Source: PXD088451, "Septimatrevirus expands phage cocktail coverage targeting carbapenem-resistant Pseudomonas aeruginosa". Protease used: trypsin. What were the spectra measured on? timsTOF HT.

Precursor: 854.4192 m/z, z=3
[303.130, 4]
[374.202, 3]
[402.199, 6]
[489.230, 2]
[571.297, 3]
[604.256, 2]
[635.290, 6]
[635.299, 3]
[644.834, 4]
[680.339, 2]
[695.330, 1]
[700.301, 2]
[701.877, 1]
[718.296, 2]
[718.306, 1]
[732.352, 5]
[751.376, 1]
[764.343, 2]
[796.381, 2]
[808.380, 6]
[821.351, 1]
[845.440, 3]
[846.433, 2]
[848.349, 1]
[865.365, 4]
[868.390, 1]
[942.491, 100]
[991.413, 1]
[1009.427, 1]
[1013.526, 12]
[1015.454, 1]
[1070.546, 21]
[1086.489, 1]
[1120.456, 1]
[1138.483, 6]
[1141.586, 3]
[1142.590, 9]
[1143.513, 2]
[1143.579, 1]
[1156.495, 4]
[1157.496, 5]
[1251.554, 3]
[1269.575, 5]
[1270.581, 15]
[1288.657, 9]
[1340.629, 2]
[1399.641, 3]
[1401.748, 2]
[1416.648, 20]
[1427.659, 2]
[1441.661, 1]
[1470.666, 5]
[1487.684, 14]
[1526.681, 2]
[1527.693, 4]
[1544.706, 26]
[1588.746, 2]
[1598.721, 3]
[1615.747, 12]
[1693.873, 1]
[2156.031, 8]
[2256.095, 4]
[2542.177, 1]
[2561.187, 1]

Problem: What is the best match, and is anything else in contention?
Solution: STNVSN(+0.98)NFGSFLFAGATLDNDQIK
Confidence in the match: 95%

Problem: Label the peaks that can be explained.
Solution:
1544.706,b15
1416.648,b13
1487.684,b14
1615.747,b16
402.199,b4
1138.483,b11-H2O
1157.496,b11 iso1
1470.666,b14-NH3
1269.575,b12
732.352,y6
1527.693,b15-NH3
1156.495,b11
865.365,b8
303.130,b3
845.440,y7
1251.554,b12-H2O
1598.721,b16-NH3
374.202,a4
604.256,b6
1526.681,b15-H2O
489.230,b5
718.296,b7
700.301,b7-H2O
848.349,b8-NH3
1009.427,b10
991.413,b10-H2O

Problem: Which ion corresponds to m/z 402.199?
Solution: What appears at m/z 402.199 is b4, namely the first 4 residues (STNV), charge 1+.

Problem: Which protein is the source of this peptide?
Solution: Tail sheath (A0AB39AIR5, Pseudomonas phage), residues 193 to 216.